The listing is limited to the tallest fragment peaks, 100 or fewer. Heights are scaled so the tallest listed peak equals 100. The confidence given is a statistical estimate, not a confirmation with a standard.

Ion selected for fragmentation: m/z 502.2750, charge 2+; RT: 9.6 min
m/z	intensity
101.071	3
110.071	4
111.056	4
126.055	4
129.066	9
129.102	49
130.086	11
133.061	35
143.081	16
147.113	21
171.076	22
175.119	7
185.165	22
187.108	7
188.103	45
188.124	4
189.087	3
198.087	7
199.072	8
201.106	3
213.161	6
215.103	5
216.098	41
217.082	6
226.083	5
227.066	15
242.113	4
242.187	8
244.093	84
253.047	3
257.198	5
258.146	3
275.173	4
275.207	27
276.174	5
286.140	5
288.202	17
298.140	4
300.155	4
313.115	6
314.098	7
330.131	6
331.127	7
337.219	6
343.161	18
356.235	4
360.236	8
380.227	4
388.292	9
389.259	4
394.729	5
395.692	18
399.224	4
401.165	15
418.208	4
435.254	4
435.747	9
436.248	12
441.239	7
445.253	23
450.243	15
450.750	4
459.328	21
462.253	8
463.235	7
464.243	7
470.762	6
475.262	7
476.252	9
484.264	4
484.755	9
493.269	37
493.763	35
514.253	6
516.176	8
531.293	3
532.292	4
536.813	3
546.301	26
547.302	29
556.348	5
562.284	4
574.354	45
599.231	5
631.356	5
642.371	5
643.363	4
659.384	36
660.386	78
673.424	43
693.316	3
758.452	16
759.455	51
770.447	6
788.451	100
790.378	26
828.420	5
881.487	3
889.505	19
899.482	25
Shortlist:
1) NTDVDALKK - 0.99
PTMs: none | Formula: C42H74N12O16 | Calculated monoisotopic mass: 1002.5346 Da | Explained intensity: 44% | Protein: Formate--tetrahydrofolate ligase (fhs, B2UN63) | Order not shown by the fragments: none
What each peak is:
m/z 147.11: y1
m/z 275.21: y2
m/z 388.29: y3
m/z 459.33: y4
m/z 574.35: y5
m/z 673.42: y6
m/z 337.22: y6++
m/z 788.45: y7
m/z 394.73: y7++
m/z 889.51: y8
m/z 445.25: y8++
m/z 216.10: b2
m/z 331.13: b3
m/z 129.10: y1-H2O
m/z 130.09: y1-NH3
m/z 257.20: y2-H2O
m/z 556.35: y5-H2O
m/z 770.45: y7-H2O
m/z 436.25: y8-H2O++
m/z 198.09: b2-H2O
m/z 199.07: b2-NH3
m/z 313.12: b3-H2O
m/z 314.10: b3-NH3
m/z 599.23: b6-NH3
m/z 188.10: a2
m/z 493.27: p-H2O++
m/z 493.76: p-NH3++
m/z 286.14: internal-VDA
m/z 300.16: internal-DAL
m/z 330.13: internal-DVD
m/z 399.22: internal-VDAL
m/z 401.17: internal-DVDA

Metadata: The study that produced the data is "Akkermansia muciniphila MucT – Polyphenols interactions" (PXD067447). The biological source of the sample is Akkermansia muciniphila ATCC BAA-835. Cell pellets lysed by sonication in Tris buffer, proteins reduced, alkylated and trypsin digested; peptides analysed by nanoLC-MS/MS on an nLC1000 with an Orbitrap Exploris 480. The sample: strain: MucT (ATCC BAA-835); material: cells; medium: basal medium; treatment: vehicle control; time: 21 h. The proteins underwent trypsin digestion. Note that the data were acquired on Orbitrap Exploris 480 with HCD fragmentation.